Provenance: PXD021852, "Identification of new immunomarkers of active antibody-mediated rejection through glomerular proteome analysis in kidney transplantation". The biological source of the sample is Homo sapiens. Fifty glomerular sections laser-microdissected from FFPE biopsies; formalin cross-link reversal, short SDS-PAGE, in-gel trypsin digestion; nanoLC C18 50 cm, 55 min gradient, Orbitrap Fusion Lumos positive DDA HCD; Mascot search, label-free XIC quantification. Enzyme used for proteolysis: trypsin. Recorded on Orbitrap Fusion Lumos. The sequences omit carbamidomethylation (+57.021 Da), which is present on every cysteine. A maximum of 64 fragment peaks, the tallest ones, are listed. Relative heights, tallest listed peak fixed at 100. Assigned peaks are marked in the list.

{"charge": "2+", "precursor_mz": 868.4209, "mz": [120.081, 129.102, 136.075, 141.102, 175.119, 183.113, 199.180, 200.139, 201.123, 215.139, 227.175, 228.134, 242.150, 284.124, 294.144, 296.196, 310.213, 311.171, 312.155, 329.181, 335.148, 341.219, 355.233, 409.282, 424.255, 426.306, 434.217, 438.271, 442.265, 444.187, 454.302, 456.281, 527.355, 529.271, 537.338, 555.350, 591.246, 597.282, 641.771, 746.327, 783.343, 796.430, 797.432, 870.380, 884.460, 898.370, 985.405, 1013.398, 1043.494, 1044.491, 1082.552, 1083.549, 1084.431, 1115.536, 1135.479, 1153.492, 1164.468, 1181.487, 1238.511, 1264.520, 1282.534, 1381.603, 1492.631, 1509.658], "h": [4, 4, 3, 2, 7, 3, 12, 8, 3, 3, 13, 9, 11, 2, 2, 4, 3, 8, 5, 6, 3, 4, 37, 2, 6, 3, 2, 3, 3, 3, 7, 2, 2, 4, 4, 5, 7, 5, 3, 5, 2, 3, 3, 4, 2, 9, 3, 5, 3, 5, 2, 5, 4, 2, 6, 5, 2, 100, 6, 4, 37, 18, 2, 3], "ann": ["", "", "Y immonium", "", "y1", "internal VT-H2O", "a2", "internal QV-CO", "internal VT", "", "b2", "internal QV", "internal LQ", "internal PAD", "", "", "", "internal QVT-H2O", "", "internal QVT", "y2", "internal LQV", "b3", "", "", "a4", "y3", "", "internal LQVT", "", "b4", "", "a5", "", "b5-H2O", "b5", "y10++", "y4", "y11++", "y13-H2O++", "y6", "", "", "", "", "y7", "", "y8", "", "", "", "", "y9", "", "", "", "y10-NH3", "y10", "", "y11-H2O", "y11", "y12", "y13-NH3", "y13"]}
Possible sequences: {"LLQVTPADS(fo)GEYVCR": 0.90}
Mods: formylation on S9
Formula: C74H118N20O26S
Monoisotopic mass: 1734.8247 Da
Explained intensity: 79%
Backbone bonds with an ion: 12 of 14
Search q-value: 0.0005
Protein match: Basement membrane-specific heparan sulfate proteoglycan core protein (HSPG2, P98160)
Residues: 2490-2504
Measured neutral mass: 1734.827 Da